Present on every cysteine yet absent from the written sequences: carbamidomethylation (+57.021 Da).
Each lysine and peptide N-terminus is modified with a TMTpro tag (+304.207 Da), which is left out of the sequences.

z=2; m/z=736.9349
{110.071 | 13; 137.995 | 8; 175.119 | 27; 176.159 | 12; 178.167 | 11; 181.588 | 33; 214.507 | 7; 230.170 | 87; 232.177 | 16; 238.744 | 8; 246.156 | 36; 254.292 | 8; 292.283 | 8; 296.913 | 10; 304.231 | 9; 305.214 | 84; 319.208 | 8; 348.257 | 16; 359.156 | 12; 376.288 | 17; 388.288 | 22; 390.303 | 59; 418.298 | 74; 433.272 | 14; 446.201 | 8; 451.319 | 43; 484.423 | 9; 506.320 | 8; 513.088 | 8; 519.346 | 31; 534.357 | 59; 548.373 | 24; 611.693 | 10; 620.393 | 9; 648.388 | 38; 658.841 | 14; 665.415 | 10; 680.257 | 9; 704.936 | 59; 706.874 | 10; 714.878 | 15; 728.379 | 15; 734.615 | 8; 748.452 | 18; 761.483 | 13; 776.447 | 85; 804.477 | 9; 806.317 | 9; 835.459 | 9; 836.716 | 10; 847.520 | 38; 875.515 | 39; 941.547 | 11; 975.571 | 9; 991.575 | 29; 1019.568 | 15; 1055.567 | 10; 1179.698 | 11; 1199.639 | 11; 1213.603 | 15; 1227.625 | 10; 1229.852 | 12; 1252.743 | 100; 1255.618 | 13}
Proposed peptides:
#1 ITEQVM(+15.99)K (high)
Modified residues: oxidation on M6
Precursor error: -0.9 ppm
Share of listed intensity explained: 48%
Cleavages seen: 6 of 6
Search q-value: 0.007
Protein's organism: Mus musculus
Residues the ladder does not order: none
Explained peaks: 451.319 [y1], 1055.567 [y6], 418.298 [b1], 519.346 [b2], 648.388 [b3], 776.447 [b4], 875.515 [b5], 534.357 [y2-CH4SO], 761.483 [y4-CH4SO], 991.575 [y6-CH4SO], 390.303 [a1], 620.393 [a3], 748.452 [a4], 847.520 [a5], 704.936 [precursor-CH4SO++], 359.156 [internal TEQ], 305.214 [whole tag]

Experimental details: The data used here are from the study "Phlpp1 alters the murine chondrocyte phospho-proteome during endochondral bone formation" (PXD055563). The sample originates from Mus musculus. Sample details: material: chondrocytes; extract: total protein (unenriched); fraction: 07. Digestion was done with trypsin. Spectrometer: Orbitrap Fusion Lumos.